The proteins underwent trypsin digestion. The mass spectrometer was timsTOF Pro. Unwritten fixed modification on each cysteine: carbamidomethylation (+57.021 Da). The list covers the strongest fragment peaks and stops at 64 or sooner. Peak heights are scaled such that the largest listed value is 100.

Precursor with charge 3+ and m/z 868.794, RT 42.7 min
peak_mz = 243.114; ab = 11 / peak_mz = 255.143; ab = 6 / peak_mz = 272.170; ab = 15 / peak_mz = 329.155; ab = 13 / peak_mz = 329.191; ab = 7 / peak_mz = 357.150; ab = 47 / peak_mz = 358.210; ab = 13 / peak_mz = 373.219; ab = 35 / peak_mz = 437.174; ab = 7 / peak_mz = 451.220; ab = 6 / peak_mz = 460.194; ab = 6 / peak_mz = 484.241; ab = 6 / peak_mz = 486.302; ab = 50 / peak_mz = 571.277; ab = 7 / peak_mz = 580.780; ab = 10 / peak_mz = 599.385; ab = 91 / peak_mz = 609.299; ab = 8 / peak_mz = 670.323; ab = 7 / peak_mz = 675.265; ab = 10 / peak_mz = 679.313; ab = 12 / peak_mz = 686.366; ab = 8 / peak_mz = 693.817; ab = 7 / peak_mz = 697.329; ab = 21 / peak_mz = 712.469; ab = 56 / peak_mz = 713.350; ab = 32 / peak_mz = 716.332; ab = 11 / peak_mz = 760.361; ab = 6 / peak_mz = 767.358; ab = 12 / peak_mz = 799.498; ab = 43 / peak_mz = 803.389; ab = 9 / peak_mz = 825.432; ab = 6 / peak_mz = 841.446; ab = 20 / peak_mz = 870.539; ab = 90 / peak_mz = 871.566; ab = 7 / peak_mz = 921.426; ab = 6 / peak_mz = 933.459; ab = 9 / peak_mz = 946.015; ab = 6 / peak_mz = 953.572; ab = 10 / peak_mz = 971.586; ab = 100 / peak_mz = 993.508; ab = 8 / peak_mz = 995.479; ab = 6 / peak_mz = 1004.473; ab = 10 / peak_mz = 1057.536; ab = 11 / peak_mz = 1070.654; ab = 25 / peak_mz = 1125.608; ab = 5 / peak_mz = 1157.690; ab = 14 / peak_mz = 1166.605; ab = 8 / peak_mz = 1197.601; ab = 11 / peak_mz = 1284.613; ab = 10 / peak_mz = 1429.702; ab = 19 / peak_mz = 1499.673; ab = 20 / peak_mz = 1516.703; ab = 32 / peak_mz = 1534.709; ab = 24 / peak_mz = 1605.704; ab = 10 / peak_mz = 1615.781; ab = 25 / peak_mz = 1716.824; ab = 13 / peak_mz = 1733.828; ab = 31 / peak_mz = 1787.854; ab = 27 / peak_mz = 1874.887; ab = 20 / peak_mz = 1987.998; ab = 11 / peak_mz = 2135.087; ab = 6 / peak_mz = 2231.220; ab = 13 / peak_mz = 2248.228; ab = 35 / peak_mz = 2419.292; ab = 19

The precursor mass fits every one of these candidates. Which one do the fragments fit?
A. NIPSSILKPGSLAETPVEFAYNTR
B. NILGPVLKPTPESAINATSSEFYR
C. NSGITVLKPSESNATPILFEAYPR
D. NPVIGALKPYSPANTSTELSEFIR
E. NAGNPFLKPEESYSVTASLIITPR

NAGNPFLKPEESYSVTASLIITPR, option E.

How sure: firm
Ions assigned: 272.170 y2, 373.219 y3, 486.302 y4, 599.385 y5, 712.469 y6, 799.498 y7, 870.539 y8, 971.586 y9, 1070.654 y10, 1157.690 y11, 946.015 y17++, 2248.228 y20, 2419.292 y22, 243.114 b3, 357.150 b4, 1197.601 b11, 1284.613 b12, 1534.709 b14, 255.143 y2-NH3, 953.572 y9-H2O, 2231.220 y20-NH3, 437.174 b5-NH3, 697.329 b7-NH3, 825.432 b8-NH3, 1516.703 b14-H2O, 1615.781 b15-H2O, 1716.824 b16-H2O, 1787.854 b17-H2O, 1874.887 b18-H2O, 1987.998 b19-H2O, 329.155 a4, 358.210 int(PFL), 451.220 int(YSVT), 484.241 int(KPEE)